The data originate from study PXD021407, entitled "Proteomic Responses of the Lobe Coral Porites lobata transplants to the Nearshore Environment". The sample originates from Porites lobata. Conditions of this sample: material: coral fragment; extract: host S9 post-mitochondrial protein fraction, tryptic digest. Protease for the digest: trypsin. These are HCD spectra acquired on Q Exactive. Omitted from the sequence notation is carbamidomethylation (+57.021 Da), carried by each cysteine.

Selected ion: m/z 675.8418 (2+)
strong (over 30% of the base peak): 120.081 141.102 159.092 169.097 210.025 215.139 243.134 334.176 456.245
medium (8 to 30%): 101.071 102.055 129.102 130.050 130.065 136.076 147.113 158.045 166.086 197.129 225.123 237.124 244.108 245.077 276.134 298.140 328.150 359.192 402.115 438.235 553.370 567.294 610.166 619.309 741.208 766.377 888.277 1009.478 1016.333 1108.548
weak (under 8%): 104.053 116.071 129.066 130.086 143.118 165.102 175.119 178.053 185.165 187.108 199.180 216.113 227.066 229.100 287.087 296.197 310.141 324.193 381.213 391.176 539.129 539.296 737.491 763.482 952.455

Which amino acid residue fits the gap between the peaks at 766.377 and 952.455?
Gap 186.078: tryptophan (W), residue mass 186.079.

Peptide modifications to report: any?
No.

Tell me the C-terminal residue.
K, lysine.

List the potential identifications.
ELVGWFYPPDK [near certain, 99%]

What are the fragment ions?
a1 = 102.06, imm F = 120.08, y1-H2O = 129.10, y1-NH3 = 130.09, imm Y = 136.08, y1 = 147.11, imm W = 159.09, a2 = 215.14, internal GW-CO = 216.11, b2-H2O = 225.12, b2 = 243.13, internal GW = 244.11, internal PPD = 310.14, b3-H2O = 324.19, y3 = 359.19, b4-H2O = 381.21, internal GWF = 391.18, y4-H2O = 438.24, y4 = 456.25, b5-H2O = 567.29, y5 = 619.31, y6 = 766.38, y7 = 952.46, y8 = 1009.48, y9 = 1108.55